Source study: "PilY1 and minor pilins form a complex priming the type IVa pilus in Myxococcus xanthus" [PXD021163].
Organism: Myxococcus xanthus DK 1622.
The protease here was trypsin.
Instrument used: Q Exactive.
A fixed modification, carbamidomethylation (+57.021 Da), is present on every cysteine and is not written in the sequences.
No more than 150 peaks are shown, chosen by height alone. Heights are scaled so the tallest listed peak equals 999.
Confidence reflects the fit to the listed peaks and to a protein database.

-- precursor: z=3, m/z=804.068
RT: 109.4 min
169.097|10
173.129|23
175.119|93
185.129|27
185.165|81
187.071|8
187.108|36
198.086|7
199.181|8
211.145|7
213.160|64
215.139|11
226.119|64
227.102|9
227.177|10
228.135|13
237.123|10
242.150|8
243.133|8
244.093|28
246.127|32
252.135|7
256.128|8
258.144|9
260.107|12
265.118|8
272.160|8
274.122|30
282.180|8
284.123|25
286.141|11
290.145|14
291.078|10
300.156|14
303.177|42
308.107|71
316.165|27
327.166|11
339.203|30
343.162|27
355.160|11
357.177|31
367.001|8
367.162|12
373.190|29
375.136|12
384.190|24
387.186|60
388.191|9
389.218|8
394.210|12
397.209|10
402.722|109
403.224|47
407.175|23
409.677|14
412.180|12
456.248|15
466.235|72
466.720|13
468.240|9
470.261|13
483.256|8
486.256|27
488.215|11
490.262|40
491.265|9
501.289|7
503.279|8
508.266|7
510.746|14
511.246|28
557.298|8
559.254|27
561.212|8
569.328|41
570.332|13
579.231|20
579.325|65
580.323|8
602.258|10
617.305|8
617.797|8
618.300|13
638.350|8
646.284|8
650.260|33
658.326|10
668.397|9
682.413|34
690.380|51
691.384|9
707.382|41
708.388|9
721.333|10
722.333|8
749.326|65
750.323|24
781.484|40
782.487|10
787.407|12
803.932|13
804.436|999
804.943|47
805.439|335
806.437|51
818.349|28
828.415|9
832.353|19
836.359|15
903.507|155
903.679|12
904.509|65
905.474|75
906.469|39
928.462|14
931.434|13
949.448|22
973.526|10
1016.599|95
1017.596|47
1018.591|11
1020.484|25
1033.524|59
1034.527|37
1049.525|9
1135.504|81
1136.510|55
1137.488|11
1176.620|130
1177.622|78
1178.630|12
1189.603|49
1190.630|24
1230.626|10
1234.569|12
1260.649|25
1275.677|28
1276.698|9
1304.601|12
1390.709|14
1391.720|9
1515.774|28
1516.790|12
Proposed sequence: FCVGDAVSLADVCLVPQLYGAR
Confidence in the match: 0.99
Bond coverage: 18 of 21 | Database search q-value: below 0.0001 | Protein: Maleylacetoacetate isomerase (maiA, Q1CYQ1) | Protein positions: 159-180 | Measured neutral mass: 2409.182 Da
Matched peaks:
903.507: y8+
1176.620: y10+
402.722: y7++
1016.599: y9+
175.119: y1+
185.165: int. LV-CO
1135.504: b11+
1177.622: y10+ isotope
466.235: y4+
308.107: b2+
904.509: y8+ isotope
749.326: b7+
579.325: y5+
226.119: int. PQ
213.160: int. LV
387.186: int. SLAD
1136.510: b11+ isotope
1017.596: y9+ isotope
403.224: y7++ isotope
303.177: y3+
707.382: y6+
187.108: int. VS
650.260: b6+
246.127: int. CL-CO
274.122: int. CL
339.203: int. PQL
373.190: int. VCL
818.349: b8-H2O+
244.093: int. GDA
1275.677: y11+
343.162: int. VGDA
185.129: int. LA
1020.484: b10+
750.323: b7+ isotope
407.175: b3+
949.448: b9+
579.231: b5+
836.359: b8+
300.156: int. LAD
1390.709: y12+
931.434: b9-H2O+
260.107: int. CV
1178.630: y10+ 2nd isotope
787.407: y7-NH3+
1234.569: b12+
375.136: int. DVC
394.210: y7-NH3++
1018.591: y9+ 2nd isotope
286.141: int. DAV
488.215: int. DVCL
169.097: int. VS-H2O
721.333: a7+
708.388: y6+ isotope
1391.720: y12+ isotope
388.191: int. SLAD isotope
258.144: int. AVS
561.212: b5-H2O+
722.333: a7+ isotope
242.150: int. QL
638.350: y11++
580.323: y5+ isotope
187.071: int. DA
272.160: int. SLA